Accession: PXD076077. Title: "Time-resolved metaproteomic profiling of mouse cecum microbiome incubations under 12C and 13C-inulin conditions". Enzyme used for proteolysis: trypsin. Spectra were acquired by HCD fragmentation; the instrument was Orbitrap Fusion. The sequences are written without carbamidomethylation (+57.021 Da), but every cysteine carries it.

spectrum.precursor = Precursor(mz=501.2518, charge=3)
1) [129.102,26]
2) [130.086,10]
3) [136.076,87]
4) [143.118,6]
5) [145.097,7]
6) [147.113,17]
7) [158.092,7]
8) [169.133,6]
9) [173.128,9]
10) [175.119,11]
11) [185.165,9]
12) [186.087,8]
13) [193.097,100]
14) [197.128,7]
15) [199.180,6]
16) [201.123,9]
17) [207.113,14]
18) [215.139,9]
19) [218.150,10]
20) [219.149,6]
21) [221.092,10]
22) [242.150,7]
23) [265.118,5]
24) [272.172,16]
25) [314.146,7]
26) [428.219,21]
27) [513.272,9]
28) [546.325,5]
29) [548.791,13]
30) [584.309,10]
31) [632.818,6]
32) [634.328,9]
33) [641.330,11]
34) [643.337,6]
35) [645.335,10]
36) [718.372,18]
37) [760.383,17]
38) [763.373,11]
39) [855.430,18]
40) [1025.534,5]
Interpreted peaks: 147.113 y_1, 218.150 y_2, 546.325 y_5, 718.372 y_7, 855.430 y_8, 428.219 y_8^2, 1025.534 y_10, 513.272 y_10^2, 548.791 y_11^2, 584.309 y_12^2, 641.330 y_13^2, 221.092 b_2, 129.102 y_1-H2O, 130.086 y_1-NH3, 201.123 y_2-NH3, 643.337 y_6-H2O, 632.818 y_13-NH3^2, 193.097 a_2, 158.092 int NA-CO, 186.087 int NA, 242.150 int AGI, 314.146 int NAAG, 136.076 imm Y
Peptide: GYNAAGIHGDLSQAK, 0.99
Modifications: none
Molecular formula: C64H100N20O22
Intensity explained: 73%
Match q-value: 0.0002
Order taken from the database: G1-Y2, G6-I7, G9-D10, L11-Q13